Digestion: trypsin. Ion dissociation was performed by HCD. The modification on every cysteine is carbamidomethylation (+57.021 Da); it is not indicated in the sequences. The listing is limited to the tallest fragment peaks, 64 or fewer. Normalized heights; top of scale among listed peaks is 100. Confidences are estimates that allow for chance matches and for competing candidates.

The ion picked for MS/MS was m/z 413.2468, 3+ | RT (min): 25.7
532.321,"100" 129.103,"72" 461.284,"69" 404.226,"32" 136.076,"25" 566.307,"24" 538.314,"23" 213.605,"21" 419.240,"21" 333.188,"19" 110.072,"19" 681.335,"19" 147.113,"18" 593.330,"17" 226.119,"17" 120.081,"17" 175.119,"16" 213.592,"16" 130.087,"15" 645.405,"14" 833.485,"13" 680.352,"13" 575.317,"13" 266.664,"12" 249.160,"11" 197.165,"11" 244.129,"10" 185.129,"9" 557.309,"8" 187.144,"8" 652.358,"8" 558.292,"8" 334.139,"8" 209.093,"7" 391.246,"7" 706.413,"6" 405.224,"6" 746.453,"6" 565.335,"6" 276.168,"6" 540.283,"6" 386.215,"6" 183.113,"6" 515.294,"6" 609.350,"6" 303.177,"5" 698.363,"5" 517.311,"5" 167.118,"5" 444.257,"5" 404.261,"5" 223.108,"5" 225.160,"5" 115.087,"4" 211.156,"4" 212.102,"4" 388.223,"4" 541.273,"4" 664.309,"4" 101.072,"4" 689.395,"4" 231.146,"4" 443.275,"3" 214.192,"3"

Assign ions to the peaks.
147.113	y1+ +K
404.261	y3+ +TR
461.284	y4+ +G
231.146	y4++
532.321	y5+ +A
266.664	y5++
645.405	y6+ +L
746.453	y7+ +T
833.485	y8+ +S
593.330	b5+
706.413	b6+ +L
129.103	y1-H2O+
130.087	y1-NH3+
443.275	y4-H2O+
444.257	y4-NH3+
515.294	y5-NH3+
225.160	b2-NH3+
388.223	b3-NH3+
575.317	b5-H2O+
214.192	a2+
565.335	a5+
185.129	int(LA)
386.215	int(AGTR)
136.076	Y immonium

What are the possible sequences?
KIYSTLAGTRK
Conf.: almost certain

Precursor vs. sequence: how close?
The calculated m/z comes out at 413.2470, for an error of -0.4 ppm.

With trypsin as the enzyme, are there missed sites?
2 altogether: after K1 and R10.

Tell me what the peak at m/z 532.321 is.
That's y5+ at m/z 532.321, in other words the last 5 residues (AGTRK), charge 1+.

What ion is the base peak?
What appears at m/z 532.321 is y5+, namely the last 5 residues (AGTRK), charge 1+.